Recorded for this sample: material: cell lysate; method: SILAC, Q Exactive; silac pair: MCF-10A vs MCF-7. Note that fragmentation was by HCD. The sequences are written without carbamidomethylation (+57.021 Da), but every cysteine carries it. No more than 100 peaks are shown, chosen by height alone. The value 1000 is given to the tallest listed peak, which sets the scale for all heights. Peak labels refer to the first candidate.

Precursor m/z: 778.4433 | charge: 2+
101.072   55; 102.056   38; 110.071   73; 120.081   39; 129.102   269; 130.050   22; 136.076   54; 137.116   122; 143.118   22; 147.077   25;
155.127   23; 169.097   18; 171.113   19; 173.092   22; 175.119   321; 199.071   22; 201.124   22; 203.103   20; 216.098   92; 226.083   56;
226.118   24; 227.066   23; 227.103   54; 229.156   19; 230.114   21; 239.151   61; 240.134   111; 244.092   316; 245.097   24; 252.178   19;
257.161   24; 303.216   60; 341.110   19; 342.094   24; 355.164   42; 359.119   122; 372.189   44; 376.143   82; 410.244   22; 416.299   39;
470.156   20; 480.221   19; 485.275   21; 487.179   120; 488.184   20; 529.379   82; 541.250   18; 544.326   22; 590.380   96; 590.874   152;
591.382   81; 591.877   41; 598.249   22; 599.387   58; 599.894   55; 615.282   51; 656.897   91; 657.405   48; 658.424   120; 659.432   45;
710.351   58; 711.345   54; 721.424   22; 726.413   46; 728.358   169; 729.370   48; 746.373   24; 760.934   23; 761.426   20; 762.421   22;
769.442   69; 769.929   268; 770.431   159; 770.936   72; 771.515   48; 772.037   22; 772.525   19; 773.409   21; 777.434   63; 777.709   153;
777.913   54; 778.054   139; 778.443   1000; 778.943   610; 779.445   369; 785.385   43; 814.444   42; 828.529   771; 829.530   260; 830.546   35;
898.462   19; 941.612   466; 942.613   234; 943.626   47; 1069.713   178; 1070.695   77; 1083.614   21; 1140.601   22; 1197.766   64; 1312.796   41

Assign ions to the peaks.
101.072  Imm-Q
102.056  Imm-E
143.118  internal-IG-CO
171.113  internal-IG
175.119  y1
216.098  a2
226.083  b2-H2O
227.066  b2-NH3
244.092  b2
245.097  b2 13C
257.161  internal-QK
303.216  y2
341.110  b3-H2O
342.094  b3-NH3
359.119  b3
372.189  internal-DQK
416.299  y3
470.156  b4-NH3
485.275  internal-DQKI
487.179  b4
488.184  b4 13C
529.379  y4
590.380  y10-H2O 2+
590.874  y10-NH3 2+
598.249  b5-NH3
599.387  y10 2+
599.894  y10 2+ 13C
615.282  b5
656.897  y11 2+
658.424  y5
659.432  y5 13C
710.351  b6-H2O
721.424  y12 2+
728.358  b6
769.442  p-H2O 2+
769.929  p-NH3 2+
770.431  p-NH3 2+ 13C
770.936  p-NH3 2+ 13C2
771.515  y6
772.525  y6 13C
778.443  p 2+
778.943  p 2+ 13C
779.445  p 2+ 13C2
785.385  b7
828.529  y7
829.530  y7 13C
898.462  b8
941.612  y8
942.613  y8 13C
1069.713  y9
1140.601  b10
1197.766  y10
1312.796  y11

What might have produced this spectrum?
NEDQKIGIEIIKR
Confidence in the match: 99%

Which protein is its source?
60 kDa heat shock protein, mitochondrial (HSPD1, P10809), residues 458 to 470.

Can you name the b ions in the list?
b2, b3, b4, b5, b6, b7, b8 and b10.

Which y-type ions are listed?
y1, y2, y3, y4, y5, y6, y7, y8, y9, y10, y11 and y12.